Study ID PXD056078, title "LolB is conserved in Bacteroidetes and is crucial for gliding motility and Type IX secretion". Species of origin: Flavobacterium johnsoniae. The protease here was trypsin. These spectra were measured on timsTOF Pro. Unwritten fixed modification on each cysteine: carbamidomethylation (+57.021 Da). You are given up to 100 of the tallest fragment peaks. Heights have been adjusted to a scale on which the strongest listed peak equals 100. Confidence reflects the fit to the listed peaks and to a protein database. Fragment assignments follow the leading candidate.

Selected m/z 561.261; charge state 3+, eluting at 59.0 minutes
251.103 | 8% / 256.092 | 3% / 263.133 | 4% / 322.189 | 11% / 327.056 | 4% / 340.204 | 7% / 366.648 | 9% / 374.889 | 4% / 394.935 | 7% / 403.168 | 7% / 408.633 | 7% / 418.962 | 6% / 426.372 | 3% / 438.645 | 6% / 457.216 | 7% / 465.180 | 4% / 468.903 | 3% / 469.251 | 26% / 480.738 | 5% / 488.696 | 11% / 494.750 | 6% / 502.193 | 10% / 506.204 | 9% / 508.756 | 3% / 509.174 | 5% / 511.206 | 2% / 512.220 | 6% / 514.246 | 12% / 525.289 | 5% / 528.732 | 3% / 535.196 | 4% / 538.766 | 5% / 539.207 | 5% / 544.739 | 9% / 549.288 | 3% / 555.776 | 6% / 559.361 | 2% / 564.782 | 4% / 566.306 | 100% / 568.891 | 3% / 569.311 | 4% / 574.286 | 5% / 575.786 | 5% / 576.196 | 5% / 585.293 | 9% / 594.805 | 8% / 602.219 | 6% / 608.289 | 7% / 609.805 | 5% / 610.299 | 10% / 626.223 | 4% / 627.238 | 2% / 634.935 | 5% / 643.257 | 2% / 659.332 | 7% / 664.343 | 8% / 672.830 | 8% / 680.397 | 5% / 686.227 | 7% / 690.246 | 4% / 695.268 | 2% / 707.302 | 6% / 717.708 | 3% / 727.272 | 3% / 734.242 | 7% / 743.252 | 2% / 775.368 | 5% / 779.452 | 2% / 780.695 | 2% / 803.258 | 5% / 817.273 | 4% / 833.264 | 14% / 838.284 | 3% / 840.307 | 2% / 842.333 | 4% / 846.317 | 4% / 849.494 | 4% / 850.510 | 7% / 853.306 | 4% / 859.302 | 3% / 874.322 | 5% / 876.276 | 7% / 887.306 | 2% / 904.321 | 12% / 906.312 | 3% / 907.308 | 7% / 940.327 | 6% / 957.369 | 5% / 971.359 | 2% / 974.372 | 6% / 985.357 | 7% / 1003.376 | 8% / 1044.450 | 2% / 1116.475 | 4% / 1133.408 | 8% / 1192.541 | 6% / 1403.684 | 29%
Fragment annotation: y2 at 322.189; y3 at 469.251; y4 at 566.306; y5^2 at 340.204; y7 at 849.494; y8^2 at 494.750; y12 at 1403.684; b3 at 465.180; b7 at 833.264; b8 at 904.321; b9 at 1003.376; b10 at 1116.475; y4-17 at 549.288; y10-18^2 at 564.782; y13-17^2 at 775.368; b9-18 at 985.357; a2 at 251.103
Likeliest peptide: DYWAASDAVLPFFR with an aluminium ion in place of three protons (+23.958 Da) (unlocalised)
Confidence: strong
Other contenders: n/a
Taxon: Flavobacterium johnsoniae
Measured neutral mass: 1680.761 Da